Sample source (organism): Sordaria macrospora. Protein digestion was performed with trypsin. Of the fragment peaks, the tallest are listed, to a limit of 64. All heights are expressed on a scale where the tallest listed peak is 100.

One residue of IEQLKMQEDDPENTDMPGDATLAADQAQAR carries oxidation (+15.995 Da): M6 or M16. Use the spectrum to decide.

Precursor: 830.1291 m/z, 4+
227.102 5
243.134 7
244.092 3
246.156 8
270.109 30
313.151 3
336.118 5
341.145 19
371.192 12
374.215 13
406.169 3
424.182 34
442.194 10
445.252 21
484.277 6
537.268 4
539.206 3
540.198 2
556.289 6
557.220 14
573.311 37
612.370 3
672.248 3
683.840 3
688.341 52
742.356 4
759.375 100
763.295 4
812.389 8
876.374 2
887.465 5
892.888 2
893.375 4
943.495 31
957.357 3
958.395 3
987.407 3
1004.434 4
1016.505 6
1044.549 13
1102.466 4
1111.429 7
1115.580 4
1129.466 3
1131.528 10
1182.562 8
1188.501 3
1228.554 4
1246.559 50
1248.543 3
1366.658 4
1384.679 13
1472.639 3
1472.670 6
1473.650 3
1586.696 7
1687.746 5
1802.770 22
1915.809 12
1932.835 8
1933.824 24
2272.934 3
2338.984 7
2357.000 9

It sits on M6: IEQLKM(+15.99)QEDDPENTDMPGDATLAADQAQAR. When tested against b9 at 1131.528, b10 at 1246.559 and b15 at 1802.770, the placement at M6 holds and the placement at M16 does not.

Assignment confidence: 99%
Ions assigned: 227.102 = int PE; 243.134 = b2; 244.092 = int EN; 246.156 = y2; 270.109 = int PGD; 341.145 = int PEN; 371.192 = b3; 374.215 = y3; 442.194 = int PENT; 445.252 = y4; 484.277 = b4; 556.289 = y5-NH3; 557.220 = int PENTD; 573.311 = y5; 612.370 = b5; 683.840 = y14-H2O++; 688.341 = y6; 759.375 = y7; 887.465 = b7; 892.888 = b15-H2O++; 893.375 = b15-NH3++; 943.495 = y9; 1016.505 = b8; 1044.549 = y10; 1115.580 = y11; 1131.528 = b9; 1182.562 = b10-CH4SO; 1228.554 = b10-H2O; 1246.559 = b10; 1366.658 = y14-H2O; 1384.679 = y14; 1472.639 = b27++; 1472.670 = b12; 1586.696 = b13; 1687.746 = b14; 1802.770 = b15; 1915.809 = b16-H2O; 1933.824 = b16; 2357.000 = b21-H2O